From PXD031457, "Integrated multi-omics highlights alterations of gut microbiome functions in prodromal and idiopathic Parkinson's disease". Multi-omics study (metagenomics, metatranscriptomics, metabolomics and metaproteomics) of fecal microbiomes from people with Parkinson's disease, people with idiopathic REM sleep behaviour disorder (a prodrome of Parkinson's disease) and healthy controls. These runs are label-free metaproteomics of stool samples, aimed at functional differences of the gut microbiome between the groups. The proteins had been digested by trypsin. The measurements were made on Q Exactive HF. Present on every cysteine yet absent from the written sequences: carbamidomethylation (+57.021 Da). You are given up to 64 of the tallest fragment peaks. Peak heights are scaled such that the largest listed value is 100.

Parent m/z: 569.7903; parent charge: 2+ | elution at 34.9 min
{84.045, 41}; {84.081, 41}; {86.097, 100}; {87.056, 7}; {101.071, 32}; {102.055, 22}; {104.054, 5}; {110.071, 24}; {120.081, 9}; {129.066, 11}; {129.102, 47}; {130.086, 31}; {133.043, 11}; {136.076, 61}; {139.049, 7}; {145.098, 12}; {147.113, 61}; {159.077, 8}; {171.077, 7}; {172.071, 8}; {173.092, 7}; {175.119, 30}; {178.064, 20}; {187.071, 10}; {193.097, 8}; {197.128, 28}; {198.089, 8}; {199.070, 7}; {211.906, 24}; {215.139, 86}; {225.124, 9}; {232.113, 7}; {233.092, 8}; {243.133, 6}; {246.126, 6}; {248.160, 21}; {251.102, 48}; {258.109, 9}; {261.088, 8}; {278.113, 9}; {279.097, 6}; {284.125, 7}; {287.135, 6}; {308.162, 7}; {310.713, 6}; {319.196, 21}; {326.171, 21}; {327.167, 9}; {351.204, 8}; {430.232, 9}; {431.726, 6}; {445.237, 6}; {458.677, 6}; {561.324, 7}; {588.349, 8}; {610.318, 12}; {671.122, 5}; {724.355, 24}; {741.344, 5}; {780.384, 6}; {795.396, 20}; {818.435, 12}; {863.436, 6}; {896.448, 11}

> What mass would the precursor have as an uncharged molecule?
With 1.00728 as the proton mass, (m/z − 1.00728) × 2 = 1137.566 Da.

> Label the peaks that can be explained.
147.113,y1
248.160,y2
319.196,y3
610.318,y5
724.355,y6
795.396,y7
896.448,y8
243.133,b2
129.102,y1-H2O
130.086,y1-NH3
430.232,y4-NH3
225.124,b2-H2O
326.171,b3-H2O
102.055,a1
215.139,a2
145.098,internal-TA-CO
173.092,internal-TA
278.113,internal-NY
287.135,internal-TAN
84.045,imm E-H2O
84.081,imm K-NH3
86.097,imm L/I
87.056,imm N
101.071,imm Q
136.076,imm Y

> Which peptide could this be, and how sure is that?
- ELTANYQATK (confident)